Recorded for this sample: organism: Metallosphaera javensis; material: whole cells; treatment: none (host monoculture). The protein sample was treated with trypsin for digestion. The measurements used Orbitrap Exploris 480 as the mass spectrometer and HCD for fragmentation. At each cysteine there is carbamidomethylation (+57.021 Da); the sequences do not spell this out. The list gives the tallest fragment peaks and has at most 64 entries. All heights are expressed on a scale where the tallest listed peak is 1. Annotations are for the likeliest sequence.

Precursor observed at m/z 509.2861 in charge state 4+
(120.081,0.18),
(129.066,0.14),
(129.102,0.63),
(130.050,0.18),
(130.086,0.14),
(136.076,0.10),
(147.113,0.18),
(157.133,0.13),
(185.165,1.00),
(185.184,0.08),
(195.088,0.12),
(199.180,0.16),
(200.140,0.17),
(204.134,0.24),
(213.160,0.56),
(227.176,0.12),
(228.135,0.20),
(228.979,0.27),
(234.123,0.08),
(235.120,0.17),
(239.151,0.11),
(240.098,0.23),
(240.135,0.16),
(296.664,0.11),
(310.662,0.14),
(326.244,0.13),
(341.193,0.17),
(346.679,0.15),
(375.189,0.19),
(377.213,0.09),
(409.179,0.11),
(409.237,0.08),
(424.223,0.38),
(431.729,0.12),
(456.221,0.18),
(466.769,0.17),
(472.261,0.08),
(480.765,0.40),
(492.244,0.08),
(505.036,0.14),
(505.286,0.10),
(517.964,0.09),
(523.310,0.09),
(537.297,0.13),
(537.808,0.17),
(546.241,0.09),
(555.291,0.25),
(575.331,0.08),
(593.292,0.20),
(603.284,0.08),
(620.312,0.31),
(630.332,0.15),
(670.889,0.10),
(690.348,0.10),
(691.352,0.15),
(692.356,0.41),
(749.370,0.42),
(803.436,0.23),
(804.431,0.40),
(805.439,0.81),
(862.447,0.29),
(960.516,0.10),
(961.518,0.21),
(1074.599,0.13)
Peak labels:
* 129.10 = y1-H2O+
* 130.05 = b1+
* 130.09 = y1-NH3+
* 147.11 = y1+
* 185.17 = int. IV-CO
* 195.09 = int. GH
* 199.18 = int. LI-CO
* 200.14 = int. LN-CO
* 204.13 = y2+
* 213.16 = int. IV
* 227.18 = int. LI
* 228.14 = int. LN
* 235.12 = int. PH
* 240.10 = b2-H2O+
* 310.66 = b5++
* 326.24 = int. LIV
* 341.19 = y3+
* 346.68 = y6++
* 375.19 = y7++
* 424.22 = b7++
* 431.73 = y8++
* 456.22 = y4+
* 472.26 = b8-NH3++
* 480.77 = b8++
* 505.04 = precursor-NH3++++
* 505.29 = precursor-NH3++++ M+1
* 517.96 = y14+++
* 537.81 = y10++
* 555.29 = y5+
* 575.33 = int. PHLNL
* 603.28 = b5-NH3+
* 620.31 = b5+
* 692.36 = y6+
* 749.37 = y7+
* 862.45 = y8+
* 960.52 = b8+
* 961.52 = y9+
* 1074.60 = y10+
Suggested sequence: (ac)-SQKPHLNLIVIGHVDHGK (prob. 0.99)
Modifications: acetylation on the N-terminus | Formula: C91H148N28O25 | Theoretical neutral mass: 2033.1170 Da | Precursor error: -0.9 ppm | Intensity explained: 67% | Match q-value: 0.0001 | Order not fixed by the main ion series: Q2-P4, L6-N7